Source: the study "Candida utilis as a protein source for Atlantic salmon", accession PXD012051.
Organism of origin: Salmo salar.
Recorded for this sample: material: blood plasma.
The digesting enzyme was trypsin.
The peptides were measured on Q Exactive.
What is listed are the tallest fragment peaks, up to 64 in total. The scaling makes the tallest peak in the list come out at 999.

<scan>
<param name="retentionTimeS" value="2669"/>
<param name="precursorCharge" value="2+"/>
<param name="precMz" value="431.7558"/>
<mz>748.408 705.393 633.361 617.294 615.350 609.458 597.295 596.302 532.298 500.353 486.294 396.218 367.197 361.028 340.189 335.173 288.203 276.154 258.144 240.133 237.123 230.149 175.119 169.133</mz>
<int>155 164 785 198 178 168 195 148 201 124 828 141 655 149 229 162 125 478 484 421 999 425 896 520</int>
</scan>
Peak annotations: 276.154 is y2 +EK | 486.294 is y4 +PL | 633.361 is y5 +F | 230.149 is b2 +TK | 258.144 is y2-18 | 615.350 is y5-18 | 340.189 is internal PLE
Interpretation: TKFPLEK
Confidence in the match: strong
Close rivals: none
PTMs: none
Calculated mass: 861.4960 Da
Bonds covered: 3 of 6
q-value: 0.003
Protein match: EGF-like domain-containing protein (LOC106606371, A0A1S3S0Q1)
Protein positions: 335-341
Taxon: Salmo salar
Observed mass: 861.497 Da
Termini: one end was not made by the enzyme